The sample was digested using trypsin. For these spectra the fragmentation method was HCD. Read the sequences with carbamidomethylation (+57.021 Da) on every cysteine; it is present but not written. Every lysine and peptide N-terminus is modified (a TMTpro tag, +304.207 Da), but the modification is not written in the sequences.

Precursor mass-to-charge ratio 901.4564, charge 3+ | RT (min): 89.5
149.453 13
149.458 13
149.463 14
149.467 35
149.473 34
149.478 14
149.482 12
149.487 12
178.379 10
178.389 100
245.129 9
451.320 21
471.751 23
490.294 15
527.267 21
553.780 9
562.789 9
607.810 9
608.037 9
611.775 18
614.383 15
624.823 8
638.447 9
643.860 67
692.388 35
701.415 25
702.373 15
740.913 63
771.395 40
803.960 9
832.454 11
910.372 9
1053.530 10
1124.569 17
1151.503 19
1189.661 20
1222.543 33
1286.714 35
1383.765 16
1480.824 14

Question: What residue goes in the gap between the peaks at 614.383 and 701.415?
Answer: The gap amounts to 87.032; the matching residue is serine (S) at residue mass 87.032.

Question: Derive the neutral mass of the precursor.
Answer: Computed: 2701.347 Da. Method: (m/z − 1.00728) × 3.

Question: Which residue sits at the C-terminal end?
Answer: Lysine [K].

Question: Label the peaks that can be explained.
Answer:
- 451.32: y1 +K
- 614.38: y2 +Y
- 701.42: y3 +S
- 832.45: y4 +M
- 1189.66: y7 +PFL
- 1286.71: y8 +P
- 643.86: y8(2+)
- 1383.77: y9 +P
- 692.39: y9(2+)
- 1480.82: y10 +P
- 740.91: y10(2+)
- 490.29: b2 +QG
- 702.37: b4 +PD
- 1151.50: b8
- 1222.54: b9 +A
- 771.40: b5-98
- 1053.53: b8-98
- 1124.57: b9-98
- 245.13: internal-PF

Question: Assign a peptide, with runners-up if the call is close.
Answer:
#1 QGPDS(ph)PGQAPPPPFLMSYK | secure

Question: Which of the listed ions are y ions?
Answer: y1, y2, y3, y4, y7, y8, y9 and y10.